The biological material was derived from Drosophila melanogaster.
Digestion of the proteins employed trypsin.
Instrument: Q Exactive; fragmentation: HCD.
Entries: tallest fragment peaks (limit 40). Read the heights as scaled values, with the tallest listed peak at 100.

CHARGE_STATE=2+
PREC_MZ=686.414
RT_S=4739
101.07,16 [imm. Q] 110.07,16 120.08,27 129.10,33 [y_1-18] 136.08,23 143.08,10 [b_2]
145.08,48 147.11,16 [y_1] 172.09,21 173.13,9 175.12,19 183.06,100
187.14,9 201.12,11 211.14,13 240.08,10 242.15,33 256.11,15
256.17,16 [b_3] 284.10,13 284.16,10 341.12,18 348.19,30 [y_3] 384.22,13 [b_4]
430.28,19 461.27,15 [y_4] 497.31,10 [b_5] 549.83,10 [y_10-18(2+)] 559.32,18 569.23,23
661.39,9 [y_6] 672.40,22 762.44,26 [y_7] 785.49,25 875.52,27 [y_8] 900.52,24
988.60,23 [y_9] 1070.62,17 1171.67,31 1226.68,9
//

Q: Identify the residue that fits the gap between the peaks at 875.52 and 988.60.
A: Peak-to-peak difference 113.08; matches leucine or isoleucine (L/I), residue mass 113.08.

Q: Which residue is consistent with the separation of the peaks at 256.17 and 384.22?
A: It works out to 128.05, which fits glutamine (Q) (residue mass 128.06).

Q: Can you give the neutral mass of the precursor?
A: 1370.813 Da. Working: subtract the proton mass 1.00728 from the m/z, then multiply by 2.

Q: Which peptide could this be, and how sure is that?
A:
1. AAIQLITSLISNK, probability 99%

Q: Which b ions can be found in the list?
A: b2, b3, b4 and b5.

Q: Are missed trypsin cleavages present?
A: No, none.

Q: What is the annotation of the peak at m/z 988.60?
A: The m/z 988.60 peak is y_9, meaning the last 9 residues (LITSLISNK), charge 1+.

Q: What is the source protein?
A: General vesicular transport factor p115 (p115, Q9W3N6), residues 144 to 156.